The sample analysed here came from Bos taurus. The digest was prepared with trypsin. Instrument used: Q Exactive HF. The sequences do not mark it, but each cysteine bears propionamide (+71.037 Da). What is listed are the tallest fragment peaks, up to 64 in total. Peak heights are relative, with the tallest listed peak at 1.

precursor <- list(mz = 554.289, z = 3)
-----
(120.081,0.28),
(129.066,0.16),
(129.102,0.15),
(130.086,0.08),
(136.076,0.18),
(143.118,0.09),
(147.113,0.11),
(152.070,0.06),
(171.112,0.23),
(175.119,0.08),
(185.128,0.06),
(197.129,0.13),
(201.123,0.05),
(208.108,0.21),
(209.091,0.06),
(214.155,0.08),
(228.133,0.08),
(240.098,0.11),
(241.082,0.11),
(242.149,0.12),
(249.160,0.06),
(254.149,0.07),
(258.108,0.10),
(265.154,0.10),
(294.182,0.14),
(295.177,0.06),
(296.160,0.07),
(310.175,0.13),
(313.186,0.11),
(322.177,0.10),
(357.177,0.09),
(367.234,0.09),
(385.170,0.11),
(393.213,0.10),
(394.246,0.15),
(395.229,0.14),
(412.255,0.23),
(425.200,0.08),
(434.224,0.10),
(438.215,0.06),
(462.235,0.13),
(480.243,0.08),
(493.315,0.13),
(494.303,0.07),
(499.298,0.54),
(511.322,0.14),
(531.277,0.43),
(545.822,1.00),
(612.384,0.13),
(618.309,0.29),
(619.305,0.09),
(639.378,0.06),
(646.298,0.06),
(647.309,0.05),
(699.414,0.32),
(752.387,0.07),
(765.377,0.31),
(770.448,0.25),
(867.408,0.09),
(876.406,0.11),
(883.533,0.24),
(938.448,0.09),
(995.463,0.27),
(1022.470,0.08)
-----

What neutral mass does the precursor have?
(m/z − 1.00728) × 3 = 1659.845 Da.

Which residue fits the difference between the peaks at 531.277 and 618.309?
The peaks are 87.032 apart, matching serine (S) with residue mass 87.032.

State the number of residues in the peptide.
Peptide length = 15 residues.

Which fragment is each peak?
F immonium	120.08
y1-H2O	129.10
y1-NH3	130.09
y1	147.11
a2	214.16
b2	242.15
b3-H2O	295.18
b3-NH3	296.16
b3	313.19
internal VQE	357.18
internal PSAE	385.17
b4-H2O	394.25
b4-NH3	395.23
b4	412.26
y4	434.22
y8-H2O++	438.22
b5-H2O	493.32
b5	511.32
y5	531.28
y6	618.31
b6	639.38
y7	765.38
y8-NH3	876.41
y9	1022.47

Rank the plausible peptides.
- QIAVVQEQFSPSAEK	99%

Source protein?
Citramalyl-CoA lyase, mitochondrial (CLYBL, A6QL68), residues 277 to 291; the same sequence is also encoded elsewhere (other genes: 1).

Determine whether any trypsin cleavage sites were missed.
It has none.

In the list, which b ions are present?
b2, b3, b4, b5 and b6.

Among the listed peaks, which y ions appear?
y1, y4, y5, y6, y7 and y9.